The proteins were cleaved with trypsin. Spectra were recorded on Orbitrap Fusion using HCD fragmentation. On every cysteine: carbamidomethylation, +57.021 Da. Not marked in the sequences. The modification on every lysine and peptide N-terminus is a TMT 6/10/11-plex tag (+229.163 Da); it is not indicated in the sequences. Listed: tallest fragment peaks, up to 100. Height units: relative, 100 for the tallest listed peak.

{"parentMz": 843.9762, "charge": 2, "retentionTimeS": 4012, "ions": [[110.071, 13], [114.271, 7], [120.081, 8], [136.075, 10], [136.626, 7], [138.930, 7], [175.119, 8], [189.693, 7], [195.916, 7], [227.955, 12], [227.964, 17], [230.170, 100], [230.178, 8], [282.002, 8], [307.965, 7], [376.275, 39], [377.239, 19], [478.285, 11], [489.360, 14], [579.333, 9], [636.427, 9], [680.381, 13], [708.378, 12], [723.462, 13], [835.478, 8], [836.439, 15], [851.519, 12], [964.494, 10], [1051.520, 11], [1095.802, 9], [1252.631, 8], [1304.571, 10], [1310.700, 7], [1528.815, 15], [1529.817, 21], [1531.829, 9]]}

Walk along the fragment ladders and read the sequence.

The precursor ion at m/z 843.9762 carries charge 2+, so its neutral mass is 1685.938 Da.

From a start of water plus a proton (19.018), the y ions read from the C-terminal end:
y1 376.275: +357.257 = K(+229.16)
y2 489.360: +113.085 = L/I
y3 636.427: +147.067 = F
y4 723.462: +87.035 = S
y5 851.519: +128.057 = Q
y? 1310.700: +459.181 = unidentified residues
Remaining mass between the last y ion and MH+: 376.25 = F with the terminal +229.16

Start at 1.007 (a proton) and follow the b series from the N-terminus:
b1 377.239: +376.232 = F with the terminal +229.16
b2 478.285: +101.046 = T
b3 579.333: +101.048 = T
b4 708.378: +129.045 = E
b5 836.439: +128.061 = Q
b6 964.494: +128.055 = Q
b7 1051.520: +87.026 = S
Step from the last b ion to MH+ less water: 617.41 = unidentified residues

The peptide that matches is FTTEQQSFLK, with a calculated mass of 1685.939 Da. Telling L from I takes more than these masses.

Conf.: almost certain
Labelled peaks: 120.08 imm F | 230.17 tag ion | 376.28 y1 | 377.24 b1 | 478.29 b2 | 489.36 y2 | 579.33 b3 | 636.43 y3 | 680.38 a4 | 708.38 b4 | 723.46 y4 | 836.44 b5 | 851.52 y5 | 964.49 b6 | 1051.52 b7 | 1310.70 y9